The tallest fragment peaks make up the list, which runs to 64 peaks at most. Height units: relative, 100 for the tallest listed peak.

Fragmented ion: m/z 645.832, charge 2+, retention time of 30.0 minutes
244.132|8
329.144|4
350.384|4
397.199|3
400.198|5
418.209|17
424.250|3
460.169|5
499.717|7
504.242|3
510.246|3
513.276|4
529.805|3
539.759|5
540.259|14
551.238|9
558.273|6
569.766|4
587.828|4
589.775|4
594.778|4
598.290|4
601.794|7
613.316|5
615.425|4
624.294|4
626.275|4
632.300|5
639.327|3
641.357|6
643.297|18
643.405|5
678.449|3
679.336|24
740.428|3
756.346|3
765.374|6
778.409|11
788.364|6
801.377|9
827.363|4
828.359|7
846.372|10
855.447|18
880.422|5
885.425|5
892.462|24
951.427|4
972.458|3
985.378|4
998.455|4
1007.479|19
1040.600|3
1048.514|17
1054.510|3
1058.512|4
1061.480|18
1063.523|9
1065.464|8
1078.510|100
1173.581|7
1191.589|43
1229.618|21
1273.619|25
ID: VIADNVKDW[Oxidation]SK
Est. probability: 0.70
Neutral mass: 1289.649 Da
Labelled peaks:
244.132|8 [?]
329.144|4 [int(DNV)]
350.384|4 [?]
397.199|3 [?]
400.198|5 [?]
418.209|17 [y3-H2O+]
424.250|3 [?]
460.169|5 [?]
499.717|7 [?]
504.242|3 [y8++]
510.246|3 [?]
513.276|4 [b5+]
529.805|3 [?]
539.759|5 [y9++]
540.259|14 [?]
551.238|9 [y4+]
558.273|6 [?]
569.766|4 [?]
587.828|4 [?]
589.775|4 [?]
594.778|4 [?]
598.290|4 [?]
601.794|7 [?]
613.316|5 [?]
615.425|4 [?]
624.294|4 [?]
626.275|4 [?]
632.300|5 [?]
639.327|3 [?]
641.357|6 [?]
643.297|18 [?]
643.405|5 [?]
678.449|3 [?]
679.336|24 [y5+]
740.428|3 [b7+]
756.346|3 [?]
765.374|6 [?]
778.409|11 [y6+]
788.364|6 [?]
801.377|9 [?]
827.363|4 [?]
828.359|7 [?]
846.372|10 [?]
855.447|18 [b8+]
880.422|5 [?]
885.425|5 [?]
892.462|24 [y7+]
951.427|4 [?]
972.458|3 [?]
985.378|4 [?]
998.455|4 [?]
1007.479|19 [y8+]
1040.600|3 [?]
1048.514|17 [?]
1054.510|3 [?]
1058.512|4 [?]
1061.480|18 [y9-NH3+]
1063.523|9 [?]
1065.464|8 [?]
1078.510|100 [y9+]
1173.581|7 [y10-H2O+]
1191.589|43 [y10+]
1229.618|21 [?]
1273.619|25 [?]

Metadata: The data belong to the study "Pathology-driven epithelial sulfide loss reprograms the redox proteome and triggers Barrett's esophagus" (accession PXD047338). The sample analysed here came from Homo sapiens. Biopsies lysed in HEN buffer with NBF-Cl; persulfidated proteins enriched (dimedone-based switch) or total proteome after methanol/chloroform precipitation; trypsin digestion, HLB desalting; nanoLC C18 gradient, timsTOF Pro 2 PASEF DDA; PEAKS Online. The sample: material: esophageal biopsy. The digestion used trypsin. Instrument: timsTOF Pro 2.